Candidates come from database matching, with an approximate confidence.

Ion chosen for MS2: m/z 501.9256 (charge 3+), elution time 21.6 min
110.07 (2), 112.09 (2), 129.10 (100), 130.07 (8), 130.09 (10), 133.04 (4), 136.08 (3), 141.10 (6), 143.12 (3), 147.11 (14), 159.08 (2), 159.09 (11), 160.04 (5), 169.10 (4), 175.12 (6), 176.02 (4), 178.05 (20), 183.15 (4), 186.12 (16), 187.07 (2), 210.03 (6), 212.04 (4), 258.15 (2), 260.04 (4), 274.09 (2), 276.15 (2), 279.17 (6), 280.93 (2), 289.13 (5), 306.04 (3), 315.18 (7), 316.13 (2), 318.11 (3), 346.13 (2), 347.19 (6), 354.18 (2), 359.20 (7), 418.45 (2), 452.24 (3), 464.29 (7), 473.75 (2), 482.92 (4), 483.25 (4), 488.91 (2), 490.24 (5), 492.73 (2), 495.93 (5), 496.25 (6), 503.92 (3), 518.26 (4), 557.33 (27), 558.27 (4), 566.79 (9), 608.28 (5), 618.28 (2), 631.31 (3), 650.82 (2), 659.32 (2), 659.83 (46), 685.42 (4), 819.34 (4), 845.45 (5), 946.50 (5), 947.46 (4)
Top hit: GKGEWTC[Carbamidomethyl]KPIAEK (99%)
Mods: carbamidomethylation on C7; Calculated monoisotopic mass: 1502.7551 Da; Explained intensity: 67%; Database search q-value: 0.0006; Protein match: Fibronectin (FN1, P02751); Taxon: Homo sapiens; Residues the ladder does not order: P9-I10
Assigned peaks:
y1-H2O 129.10
y1-NH3 130.09
C(cam) immonium 133.04
y1 147.11
W immonium 159.09
b2-NH3 169.10
b2 186.12
int(GE) 187.07
y2-H2O 258.15
y2 276.15
y5++ 279.17
int(C[Carbamidomethyl]K) 289.13
y3 347.19
b4-H2O 354.18
y8++ 473.75
y12+++ 482.92
parent-H2O+++ 495.93
parent-NH3+++ 496.25
y5 557.33
b5 558.27
y9++ 566.79
y10++ 631.31
y11-H2O++ 650.82
b6 659.32
y11++ 659.83
y6 685.42
b7 819.34
y7 845.45
y8 946.50

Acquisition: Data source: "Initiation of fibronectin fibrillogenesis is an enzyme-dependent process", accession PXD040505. The biological material was derived from Homo sapiens. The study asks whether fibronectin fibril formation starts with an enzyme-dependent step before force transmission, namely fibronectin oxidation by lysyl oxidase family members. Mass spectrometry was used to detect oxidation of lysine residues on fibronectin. Proteolysis was carried out with trypsin. Ion dissociation was performed by HCD.